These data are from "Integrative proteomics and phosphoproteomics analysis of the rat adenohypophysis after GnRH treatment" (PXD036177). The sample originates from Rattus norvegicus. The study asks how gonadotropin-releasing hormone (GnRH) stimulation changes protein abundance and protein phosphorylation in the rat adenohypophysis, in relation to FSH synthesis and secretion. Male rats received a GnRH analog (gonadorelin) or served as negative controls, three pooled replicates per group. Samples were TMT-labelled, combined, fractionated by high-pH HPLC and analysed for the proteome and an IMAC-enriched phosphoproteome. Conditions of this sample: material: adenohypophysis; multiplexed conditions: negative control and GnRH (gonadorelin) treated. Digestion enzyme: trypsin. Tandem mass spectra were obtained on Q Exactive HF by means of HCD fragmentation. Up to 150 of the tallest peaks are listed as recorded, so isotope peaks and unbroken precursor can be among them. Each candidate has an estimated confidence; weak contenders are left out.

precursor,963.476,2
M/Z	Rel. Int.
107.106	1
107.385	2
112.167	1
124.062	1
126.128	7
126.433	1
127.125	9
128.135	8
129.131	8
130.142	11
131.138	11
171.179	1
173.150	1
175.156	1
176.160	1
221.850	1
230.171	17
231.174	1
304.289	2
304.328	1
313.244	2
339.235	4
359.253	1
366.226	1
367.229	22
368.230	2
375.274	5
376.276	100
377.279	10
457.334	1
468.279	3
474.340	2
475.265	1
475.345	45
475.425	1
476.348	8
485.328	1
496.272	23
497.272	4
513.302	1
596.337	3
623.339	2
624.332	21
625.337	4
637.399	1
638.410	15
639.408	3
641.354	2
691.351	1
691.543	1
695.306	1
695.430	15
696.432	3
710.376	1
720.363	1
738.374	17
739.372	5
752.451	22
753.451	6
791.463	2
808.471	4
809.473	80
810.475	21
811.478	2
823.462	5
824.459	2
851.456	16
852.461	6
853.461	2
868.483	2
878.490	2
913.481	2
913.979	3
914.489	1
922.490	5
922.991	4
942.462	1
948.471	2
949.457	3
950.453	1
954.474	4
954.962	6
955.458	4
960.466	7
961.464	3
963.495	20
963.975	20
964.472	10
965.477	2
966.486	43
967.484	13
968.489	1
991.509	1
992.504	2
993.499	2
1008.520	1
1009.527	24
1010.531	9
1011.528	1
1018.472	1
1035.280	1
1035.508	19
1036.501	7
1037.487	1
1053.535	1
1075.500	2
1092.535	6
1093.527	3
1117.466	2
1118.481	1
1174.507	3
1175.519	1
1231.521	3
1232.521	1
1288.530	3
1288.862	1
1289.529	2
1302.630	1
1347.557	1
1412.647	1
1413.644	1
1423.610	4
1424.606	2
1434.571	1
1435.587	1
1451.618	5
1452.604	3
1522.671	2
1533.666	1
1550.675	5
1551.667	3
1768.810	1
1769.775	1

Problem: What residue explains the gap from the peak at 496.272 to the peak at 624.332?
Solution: The spacing comes out at 128.060. That corresponds to glutamine (Q), residue mass 128.059.

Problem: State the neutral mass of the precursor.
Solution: 1924.937 Da, which is the difference m/z − 1.00728 multiplied by 2.

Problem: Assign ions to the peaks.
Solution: [(376.276, "y1 +K[TMT6plex]"), (475.345, "y2 +V"), (638.410, "y3 +Y"), (695.430, "y4 +G"), (752.451, "y5 +G"), (809.473, "y6 +G"), (960.466, "y7 +C[Trioxidation]"), (1075.500, "y8 +D"), (1302.630, "y10 +NI"), (367.229, "b1 +[TMT6plex]-H"), (496.272, "b2 +E"), (624.332, "b3 +Q"), (738.374, "b4 +N"), (851.456, "b5 +I"), (966.486, "b6 +D"), (1174.507, "b8 +C[Trioxidation]G"), (1231.521, "b9 +G"), (1451.618, "b11 +GY"), (1550.675, "b12 +V"), (359.253, "y1-NH3"), (457.334, "y2-H2O"), (1413.644, "y11-NH3"), (720.363, "b4-H2O"), (948.471, "b6-H2O"), (949.457, "b6-NH3"), (1434.571, "b11-NH3"), (339.235, "a1"), (468.279, "a2"), (596.337, "a3"), (710.376, "a4"), (823.462, "a5"), (1423.610, "a11"), (954.474, "p-H2O²⁺"), (954.962, "p-NH3²⁺"), (230.171, "whole tag"), (126.128, "reporter"), (127.125, "reporter"), (128.135, "reporter"), (129.131, "reporter"), (130.142, "reporter"), (131.138, "reporter"), (231.174, "whole tag 13C"), (368.230, "b1 13C"), (377.279, "y1 13C"), (476.348, "y2 13C"), (497.272, "b2 13C"), (625.337, "b3 13C"), (639.408, "y3 13C"), (696.432, "y4 13C"), (739.372, "b4 13C"), (753.451, "y5 13C"), (810.475, "y6 13C"), (811.478, "y6 13C2"), (824.459, "a5 13C"), (852.461, "b5 13C"), (853.461, "b5 13C2"), (950.453, "b6-NH3 13C"), (955.458, "p-NH3²⁺ 13C"), (961.464, "y7 13C"), (967.484, "b6 13C"), (968.489, "b6 13C2"), (1175.519, "b8 13C"), (1232.521, "b9 13C"), (1424.606, "a11 13C"), (1551.667, "b12 13C")]

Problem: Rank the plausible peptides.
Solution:
1. [TMT6plex]-HEQNIDC[Trioxidation]GGGYVK[TMT6plex] [probable, 90%]

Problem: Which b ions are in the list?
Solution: b1, b2, b3, b4, b5, b6, b8, b9, b11 and b12.

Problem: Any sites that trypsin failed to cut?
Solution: Zero missed sites.

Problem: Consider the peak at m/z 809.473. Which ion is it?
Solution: Ion y6 is the peak at m/z 809.473: the last 6 residues (GGGYVK), charge 1+.